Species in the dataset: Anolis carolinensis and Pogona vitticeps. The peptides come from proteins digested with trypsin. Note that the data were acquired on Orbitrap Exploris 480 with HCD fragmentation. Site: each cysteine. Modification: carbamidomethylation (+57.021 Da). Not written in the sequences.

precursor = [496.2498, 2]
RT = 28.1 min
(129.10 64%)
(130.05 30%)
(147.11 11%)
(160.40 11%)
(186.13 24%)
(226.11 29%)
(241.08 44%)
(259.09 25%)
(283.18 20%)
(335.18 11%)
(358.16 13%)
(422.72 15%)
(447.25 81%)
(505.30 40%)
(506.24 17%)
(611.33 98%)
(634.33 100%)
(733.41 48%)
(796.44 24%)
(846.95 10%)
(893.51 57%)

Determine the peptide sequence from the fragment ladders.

Neutral precursor mass: 990.485 Da, from m/z 496.2498 at charge 2+.

In the y series, reading runs from the C-terminus and begins at water plus a proton (19.018):
y1 147.11: +128.09 = K
y? 505.30: +358.19 = a stretch of undetermined residues
y? 634.33: +129.03 = E
y? 733.41: +99.08 = V
Between the last y ion and the whole peptide (MH+): 258.08 = perhaps E + E

Reading from the N-terminal end, the b series starts at a proton (1.007):
b1 130.05: +129.04 = perhaps E
b2 259.09: +129.04 = E
b3 358.16: +99.07 = V

That gives {129.04}EVE{358.19}K; these steps do not settle the rest.

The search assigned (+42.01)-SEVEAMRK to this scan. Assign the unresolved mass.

- (+42.01)-S: calculated 129.043, observed 129.04
- AMR: calculated 358.179, observed 358.19
The whole peptide comes to 990.480 Da, against 990.485 measured.

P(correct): 99%
Labelled peaks:
147.11,y1
505.30,y4
634.33,y5
733.41,y6
130.05,b1
259.09,b2
358.16,b3
129.10,y1-H2O
422.72,y7-H2O^2+
241.08,b2-H2O